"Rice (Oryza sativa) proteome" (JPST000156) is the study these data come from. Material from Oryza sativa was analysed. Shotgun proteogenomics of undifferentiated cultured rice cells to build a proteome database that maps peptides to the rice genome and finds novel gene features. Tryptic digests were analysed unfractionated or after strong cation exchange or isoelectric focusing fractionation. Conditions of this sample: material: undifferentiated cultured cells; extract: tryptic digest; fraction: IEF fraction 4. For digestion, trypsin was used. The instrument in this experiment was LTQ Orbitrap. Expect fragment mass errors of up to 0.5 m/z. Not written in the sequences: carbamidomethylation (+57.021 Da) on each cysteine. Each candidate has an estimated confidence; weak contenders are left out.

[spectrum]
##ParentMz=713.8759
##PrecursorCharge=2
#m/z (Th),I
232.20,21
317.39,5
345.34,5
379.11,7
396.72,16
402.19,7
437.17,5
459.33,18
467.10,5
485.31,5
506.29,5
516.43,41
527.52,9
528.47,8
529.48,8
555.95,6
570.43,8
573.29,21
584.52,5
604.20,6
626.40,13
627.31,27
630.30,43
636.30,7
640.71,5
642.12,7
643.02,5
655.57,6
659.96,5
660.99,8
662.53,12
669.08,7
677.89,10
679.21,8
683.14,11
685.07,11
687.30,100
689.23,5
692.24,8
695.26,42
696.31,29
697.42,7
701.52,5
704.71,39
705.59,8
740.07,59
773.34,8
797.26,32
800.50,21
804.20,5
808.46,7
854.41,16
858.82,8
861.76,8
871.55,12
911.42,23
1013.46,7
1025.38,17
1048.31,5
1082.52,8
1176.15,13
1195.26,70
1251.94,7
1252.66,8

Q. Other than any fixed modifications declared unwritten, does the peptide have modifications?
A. Negative.

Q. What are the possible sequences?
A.
1. AAEAAAAALGGGGGGIGR, probability 99%

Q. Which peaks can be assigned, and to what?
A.
mz,ion
232.20,y2
345.34,y3
402.19,y4
459.33,y5
516.43,y6
573.29,y7
630.30,y8
687.30,y9
800.50,y10
871.55,y11
1013.46,y13
485.31,b6
627.31,b8
797.26,b10
854.41,b11
911.42,b12
1025.38,b14
1082.52,b15
1252.66,b17
467.10,b6-H2O
704.71,precursor-H2O 2+

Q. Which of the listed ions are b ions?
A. b6, b8, b10, b11, b12, b14, b15 and b17.

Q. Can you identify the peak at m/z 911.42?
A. m/z 911.42 = b12; the first 12 residues (AAEAAAAALGGG), charge 1+.

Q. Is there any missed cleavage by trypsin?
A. Zero.

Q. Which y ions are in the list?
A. y2, y3, y4, y5, y6, y7, y8, y9, y10, y11 and y13.